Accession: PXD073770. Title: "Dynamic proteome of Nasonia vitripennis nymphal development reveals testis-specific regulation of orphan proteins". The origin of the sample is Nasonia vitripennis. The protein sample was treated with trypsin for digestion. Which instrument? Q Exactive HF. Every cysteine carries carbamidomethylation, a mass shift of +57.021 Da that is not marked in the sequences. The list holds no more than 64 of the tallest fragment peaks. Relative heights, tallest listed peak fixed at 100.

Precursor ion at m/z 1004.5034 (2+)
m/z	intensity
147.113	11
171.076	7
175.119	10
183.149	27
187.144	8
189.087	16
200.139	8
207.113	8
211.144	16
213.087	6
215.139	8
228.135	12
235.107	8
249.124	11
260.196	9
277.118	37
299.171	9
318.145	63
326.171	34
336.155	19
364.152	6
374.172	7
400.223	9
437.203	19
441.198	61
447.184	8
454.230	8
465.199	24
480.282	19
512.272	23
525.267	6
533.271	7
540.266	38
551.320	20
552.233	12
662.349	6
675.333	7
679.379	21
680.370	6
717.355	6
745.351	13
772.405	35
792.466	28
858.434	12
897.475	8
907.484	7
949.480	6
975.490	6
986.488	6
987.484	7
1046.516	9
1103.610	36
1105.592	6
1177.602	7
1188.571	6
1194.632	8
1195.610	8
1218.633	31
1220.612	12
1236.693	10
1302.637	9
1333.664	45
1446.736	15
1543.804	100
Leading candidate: TSFEPLDDVPDIQAGYIK [0.98]
Theoretical neutral mass: 2006.9837 Da
Precursor error: +4.3 ppm
Matched intensity: 76%
Source protein: Glucose-methanol-choline oxidoreductase N-terminal domain-containing protein (A0A7M7QMT9)
Location: 401-418
Taxon: Nasonia vitripennis
Fragment assignments: y14 = 1543.804, b3-H2O = 318.145, int(PLDD) = 441.198, y12 = 1333.664, int(PLDDV) = 540.266, int(FE) = 277.118, y10 = 1103.610, y14(2+) = 772.405, int(PLD) = 326.171, y11 = 1218.633, y7 = 792.466, int(PL-CO) = 183.149, b4 = 465.199, y6 = 679.379, y5 = 551.320, b3 = 336.155, y4 = 480.282, a4 = 437.203, int(PL) = 211.144, b2 = 189.087, y13 = 1446.736, y1 = 147.113, int(FE-CO) = 249.124, y2 = 260.196, int(PDIQ) = 454.230, int(SF-CO) = 207.113, b4-H2O = 447.184, int(SF) = 235.107, b2-H2O = 171.076, int(FEP) = 374.172, y8 = 907.484, b6 = 675.333, int(PDIQA) = 525.267, int(PD) = 213.087, y6-NH3 = 662.349, int(SFE) = 364.152